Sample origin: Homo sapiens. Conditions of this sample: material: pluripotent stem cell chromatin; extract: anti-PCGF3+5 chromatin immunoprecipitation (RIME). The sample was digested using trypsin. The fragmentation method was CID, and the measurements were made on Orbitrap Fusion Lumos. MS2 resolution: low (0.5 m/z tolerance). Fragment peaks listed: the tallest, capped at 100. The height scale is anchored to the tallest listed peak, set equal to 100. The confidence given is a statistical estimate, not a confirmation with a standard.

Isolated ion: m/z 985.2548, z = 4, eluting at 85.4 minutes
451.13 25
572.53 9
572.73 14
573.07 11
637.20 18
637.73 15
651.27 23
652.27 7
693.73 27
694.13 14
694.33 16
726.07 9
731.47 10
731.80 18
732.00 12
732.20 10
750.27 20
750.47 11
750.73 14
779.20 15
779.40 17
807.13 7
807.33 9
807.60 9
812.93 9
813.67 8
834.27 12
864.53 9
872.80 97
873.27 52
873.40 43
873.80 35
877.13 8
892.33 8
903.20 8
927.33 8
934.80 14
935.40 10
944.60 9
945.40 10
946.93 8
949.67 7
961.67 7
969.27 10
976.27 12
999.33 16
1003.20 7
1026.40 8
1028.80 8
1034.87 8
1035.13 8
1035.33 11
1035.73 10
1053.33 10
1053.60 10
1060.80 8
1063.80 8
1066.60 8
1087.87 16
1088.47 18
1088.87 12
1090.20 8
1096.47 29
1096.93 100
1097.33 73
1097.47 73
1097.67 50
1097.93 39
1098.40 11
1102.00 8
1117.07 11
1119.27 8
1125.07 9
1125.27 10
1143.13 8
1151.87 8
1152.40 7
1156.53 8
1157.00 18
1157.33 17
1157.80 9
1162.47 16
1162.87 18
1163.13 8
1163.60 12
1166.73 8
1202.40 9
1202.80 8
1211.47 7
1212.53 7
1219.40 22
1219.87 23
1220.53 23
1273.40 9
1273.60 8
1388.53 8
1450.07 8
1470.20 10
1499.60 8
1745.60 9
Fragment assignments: 451.13 is y1, 651.27 is y3, 652.27 is y3 13C, 779.40 is y4, 812.93 is y11(2+) or y18(3+), 834.27 is b5, 872.80 is b12(2+), 892.33 is y5, 1034.87 is b15(2+) or y23(3+), 1096.93 is y16(2+), 1156.53 is b17(2+), 1162.47 is y17(2+), 1211.47 is y8, 1273.40 is b8, 1499.60 is b10
First choice: [TMTpro]-DQQSAFYEILNMPNLNEEQRN[Deamidated]GFIQSLK[TMTpro] via the M+2 peak
Confidence: moderate, 80%
Could also be: anything else (very weak, 20%)
Observed mass: 3936.990 Da (M+2 peak)